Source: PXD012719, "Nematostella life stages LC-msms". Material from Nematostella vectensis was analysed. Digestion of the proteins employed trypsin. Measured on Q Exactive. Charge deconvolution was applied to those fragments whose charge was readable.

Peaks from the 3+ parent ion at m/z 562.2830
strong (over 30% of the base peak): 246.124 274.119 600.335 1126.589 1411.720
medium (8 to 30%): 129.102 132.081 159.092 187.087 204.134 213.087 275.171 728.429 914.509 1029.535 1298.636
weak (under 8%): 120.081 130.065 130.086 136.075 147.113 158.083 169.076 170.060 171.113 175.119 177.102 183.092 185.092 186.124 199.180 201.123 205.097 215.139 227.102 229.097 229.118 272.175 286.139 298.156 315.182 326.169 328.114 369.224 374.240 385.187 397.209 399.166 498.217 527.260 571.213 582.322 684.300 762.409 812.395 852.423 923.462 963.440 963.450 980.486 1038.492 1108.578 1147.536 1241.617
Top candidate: SWLGDPDWKPEVAGK
P(correct): 0.98
Mods: none
Elemental formula: C78H113N19O23
Calculated monoisotopic mass: 1683.8257 Da
Precursor error: +0.9 ppm
Matched intensity: 78%
Backbone bonds with an ion: 12 of 14
From protein: phosphoenolpyruvate carboxykinase (GTP) (NEMVEDRAFT_v1g166171, A7S417)
Order taken from the database: S1-W2, P10-E11
Fragment ions: 147.11 y1, 204.13 y2, 275.17 y3, 374.24 y4, 600.34 y6, 728.43 y7, 914.51 y8, 1029.54 y9, 1126.59 y10, 1241.62 y11, 1298.64 y12, 1411.72 y13, 274.12 b2, 129.10 y1-H2O, 130.09 y1-NH3, 186.12 y2-H2O, 582.32 y6-H2O, 1108.58 y10-H2O, 246.12 a2, 171.11 internal LG, 185.09 internal DP-CO, 201.12 internal EV-CO, 213.09 internal DP, 227.10 internal PE, 229.12 internal EV, 286.14 internal LGD, 315.18 internal WK, 326.17 internal PEV, 328.11 internal DPD, 397.21 internal PEVA, 399.17 internal PDW, 527.26 internal PDWK, 159.09 immonium W